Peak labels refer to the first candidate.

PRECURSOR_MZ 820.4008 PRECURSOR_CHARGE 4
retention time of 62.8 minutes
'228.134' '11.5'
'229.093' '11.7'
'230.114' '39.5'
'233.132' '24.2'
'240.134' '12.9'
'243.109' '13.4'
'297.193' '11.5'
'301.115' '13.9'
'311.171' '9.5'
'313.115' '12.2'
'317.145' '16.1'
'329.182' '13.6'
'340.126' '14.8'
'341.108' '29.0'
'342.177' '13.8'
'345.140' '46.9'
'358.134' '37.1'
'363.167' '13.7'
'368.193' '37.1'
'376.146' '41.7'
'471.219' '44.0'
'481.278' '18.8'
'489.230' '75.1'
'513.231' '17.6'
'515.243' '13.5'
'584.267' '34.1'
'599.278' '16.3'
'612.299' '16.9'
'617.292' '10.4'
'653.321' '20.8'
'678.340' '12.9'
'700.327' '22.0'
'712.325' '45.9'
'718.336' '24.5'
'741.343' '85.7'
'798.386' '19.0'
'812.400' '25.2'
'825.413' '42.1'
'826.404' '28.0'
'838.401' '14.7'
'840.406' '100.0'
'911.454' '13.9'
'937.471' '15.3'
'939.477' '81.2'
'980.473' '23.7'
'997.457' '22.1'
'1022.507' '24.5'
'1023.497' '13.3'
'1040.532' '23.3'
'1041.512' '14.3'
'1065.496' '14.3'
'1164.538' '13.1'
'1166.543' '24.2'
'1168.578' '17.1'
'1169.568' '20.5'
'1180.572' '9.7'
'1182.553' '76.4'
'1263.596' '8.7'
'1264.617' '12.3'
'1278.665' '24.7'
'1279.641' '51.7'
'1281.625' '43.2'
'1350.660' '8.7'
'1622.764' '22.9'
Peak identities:
int. QV	228.13
int. TQ	230.11
int. PAA	240.13
int. QN	243.11
int. PAK	297.19
y3-H2O+	301.12
int. NVP	311.17
a4+	317.15
int. AKE	329.18
int. VQN	342.18
b4+	345.14
y4-H2O+	358.13
int. PAAQ	368.19
y4+	376.15
y5-H2O+	471.22
int. PAAQI	481.28
y5+	489.23
b6+	513.23
b7+	584.27
y6-H2O+	599.28
int. PAKEGE	612.30
y6+	617.29
y7-H2O+	700.33
b8+	712.33
y7+	718.34
b9+	825.41
b11+	997.46
b13-H2O+	1164.54
b14-H2O+	1263.60
b17+	1622.76
Candidate peptides:
1. SAGEPAAQIGDGQVQNVPAKEGEEVVTQIGDGQ (confidence 0.90)
Modified residues: none; Calculated monoisotopic mass: 3277.5699 Da; Error: +1.3 ppm; Explained intensity: 45%; Backbone bonds with an ion: 11 of 32; From protein: DUF7907 domain-containing protein (SMACR_01984, A0A8S8ZJS3); Species: Sordaria macrospora; Observed mass: 3277.574 Da; Termini: one end was not made by the enzyme; Order not fixed by the main ion series: S1-E4, P5-A6, G10-D11, G12-V17, P18-V26, G30-Q33

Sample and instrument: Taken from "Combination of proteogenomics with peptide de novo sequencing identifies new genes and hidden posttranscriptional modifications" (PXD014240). The sample was sourced from Sordaria macrospora. Mycelium ground in liquid nitrogen, buffer extraction, ethanol precipitation, trypsin or GluC digestion; fractionated peptides on Ultimate 3000 nanoLC with Q Exactive HF, or unfractionated on Orbitrap Fusion Lumos for label-free quantification and PRM; PEAKS searches. Recorded for this sample: strain: R19027 (wild type); genotype: wild type; genome: PRJNA391581; material: mycelium; time: 7 days; medium: BMM liquid medium; method: trypsin digestion, pH 8. Digest: trypsin.